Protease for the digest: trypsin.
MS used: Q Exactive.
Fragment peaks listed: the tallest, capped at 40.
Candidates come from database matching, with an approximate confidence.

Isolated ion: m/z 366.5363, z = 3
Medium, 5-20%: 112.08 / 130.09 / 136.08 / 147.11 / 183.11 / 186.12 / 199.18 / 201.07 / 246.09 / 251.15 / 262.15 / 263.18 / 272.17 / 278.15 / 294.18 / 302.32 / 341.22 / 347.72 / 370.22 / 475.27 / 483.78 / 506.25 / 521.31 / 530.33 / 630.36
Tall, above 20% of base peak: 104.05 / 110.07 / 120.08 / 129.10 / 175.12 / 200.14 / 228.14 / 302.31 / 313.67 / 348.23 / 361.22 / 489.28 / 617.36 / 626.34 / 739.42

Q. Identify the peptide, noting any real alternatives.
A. MNLLHQVSR
Estimated confidence: 99%

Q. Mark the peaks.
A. 175.12 y(1); 262.15 y(2); 361.22 y(3); 489.28 y(4); 626.34 y(5); 313.67 y(5)++; 739.42 y(6); 370.22 y(6)++; 483.78 y(8)++; 246.09 b(2); 475.27 y(8)-NH3++; 200.14 int. NL-CO; 228.14 int. NL; 251.15 int. LH; 341.22 int. NLL; 104.05 M immonium; 110.07 H immonium

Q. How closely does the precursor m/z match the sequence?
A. Against the calculated m/z of 366.5343, the error is +5.4 ppm.

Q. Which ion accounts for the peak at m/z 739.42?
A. m/z 739.42 represents y(6), namely the last 6 residues (LHQVSR), charge 1+.

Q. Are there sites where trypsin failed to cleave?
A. Count: 0.